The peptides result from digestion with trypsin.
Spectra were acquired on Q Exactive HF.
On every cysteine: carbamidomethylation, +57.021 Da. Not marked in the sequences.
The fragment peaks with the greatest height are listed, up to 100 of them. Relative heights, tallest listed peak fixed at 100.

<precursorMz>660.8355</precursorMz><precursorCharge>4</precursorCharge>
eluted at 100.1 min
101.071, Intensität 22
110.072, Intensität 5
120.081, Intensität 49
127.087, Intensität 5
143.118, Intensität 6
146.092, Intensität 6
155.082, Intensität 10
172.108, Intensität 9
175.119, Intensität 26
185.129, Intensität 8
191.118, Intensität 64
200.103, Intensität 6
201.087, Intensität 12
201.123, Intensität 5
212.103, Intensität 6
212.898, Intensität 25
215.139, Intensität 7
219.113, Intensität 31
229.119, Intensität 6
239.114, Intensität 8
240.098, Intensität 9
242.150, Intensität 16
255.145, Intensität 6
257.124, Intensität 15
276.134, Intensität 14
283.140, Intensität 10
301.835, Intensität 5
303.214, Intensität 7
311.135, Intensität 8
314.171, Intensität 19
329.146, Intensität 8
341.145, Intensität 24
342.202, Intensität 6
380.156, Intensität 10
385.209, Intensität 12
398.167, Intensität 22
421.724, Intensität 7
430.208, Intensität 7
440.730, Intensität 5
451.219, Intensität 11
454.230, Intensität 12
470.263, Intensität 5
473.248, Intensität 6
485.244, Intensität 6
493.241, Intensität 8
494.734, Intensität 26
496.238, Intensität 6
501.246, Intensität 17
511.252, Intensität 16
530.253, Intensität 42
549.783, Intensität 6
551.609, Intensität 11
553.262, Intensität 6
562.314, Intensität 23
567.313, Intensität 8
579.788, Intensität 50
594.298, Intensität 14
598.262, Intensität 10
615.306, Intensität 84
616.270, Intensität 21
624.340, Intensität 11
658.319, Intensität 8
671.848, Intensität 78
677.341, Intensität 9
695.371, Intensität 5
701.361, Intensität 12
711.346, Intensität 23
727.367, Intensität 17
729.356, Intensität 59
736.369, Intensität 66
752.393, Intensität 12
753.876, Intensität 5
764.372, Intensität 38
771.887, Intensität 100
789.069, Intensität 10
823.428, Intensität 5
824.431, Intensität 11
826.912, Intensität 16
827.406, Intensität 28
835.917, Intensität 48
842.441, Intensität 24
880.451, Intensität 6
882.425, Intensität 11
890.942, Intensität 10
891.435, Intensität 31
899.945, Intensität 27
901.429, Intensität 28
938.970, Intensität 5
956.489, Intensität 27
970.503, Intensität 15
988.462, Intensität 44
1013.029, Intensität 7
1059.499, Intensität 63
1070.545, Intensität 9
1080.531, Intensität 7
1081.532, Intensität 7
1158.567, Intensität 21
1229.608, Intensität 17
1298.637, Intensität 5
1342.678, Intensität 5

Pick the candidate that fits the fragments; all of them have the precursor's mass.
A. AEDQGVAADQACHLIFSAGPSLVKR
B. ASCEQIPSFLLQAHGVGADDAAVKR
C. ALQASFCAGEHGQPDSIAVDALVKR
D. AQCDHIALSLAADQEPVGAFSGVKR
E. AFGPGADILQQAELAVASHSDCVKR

Candidate E. Looking at matched b and y ions, we get 3 for A, 2 for B, 3 for C, 4 for D and 34 for E.

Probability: 0.99
Ions assigned: 101.071 (imm(Q)); 110.072 (imm(H)); 120.081 (imm(F)); 127.087 (internal GP-CO); 155.082 (internal GP); 172.108 (internal QA-CO); 175.119 (y1); 185.129 (internal LA); 191.118 (a2); 200.103 (internal QA); 201.087 (internal AE); 201.123 (internal DI-CO); 212.103 (internal GPG); 219.113 (b2); 229.119 (internal DI); 242.150 (internal LQ); 257.124 (internal QQ); 276.134 (b3); 283.140 (internal GPGA); 303.214 (y2); 311.135 (internal QAE-H2O); 314.171 (internal AEL); 329.146 (internal QAE); 341.145 (internal PGAD); 342.202 (internal DIL); 385.209 (internal AELA); 430.208 (b5); 451.219 (y7 2+); 454.230 (internal PGADI); 470.263 (internal DILQ); 473.248 (a6); 494.734 (y8 2+); 501.246 (b6); 530.253 (y9 2+); 562.314 (y4); 567.313 (internal PGADIL); 579.788 (y10 2+); 598.262 (b7-H2O); 615.306 (y11 2+); 616.270 (b7); 671.848 (y12 2+); 677.341 (y5); 701.361 (a8); 711.346 (b8-H2O); 727.367 (y13-H2O 2+); 729.356 (b8); 736.369 (y13 2+); 764.372 (y6); 771.887 (y14 2+); 789.069 (y22 3+); 824.431 (b9-H2O); 826.912 (y15-H2O 2+); 827.406 (y15-NH3 2+); 835.917 (y15 2+); 842.441 (b9); 890.942 (y16-H2O 2+); 891.435 (y16-NH3 2+); 899.945 (y16 2+); 901.429 (y7); 956.489 (y17 2+); 970.503 (b10); 988.462 (y8); 1013.029 (y18 2+); 1059.499 (y9); 1070.545 (y19 2+); 1081.532 (b11-NH3); 1158.567 (y10); 1229.608 (y11); 1298.637 (b13); 1342.678 (y12)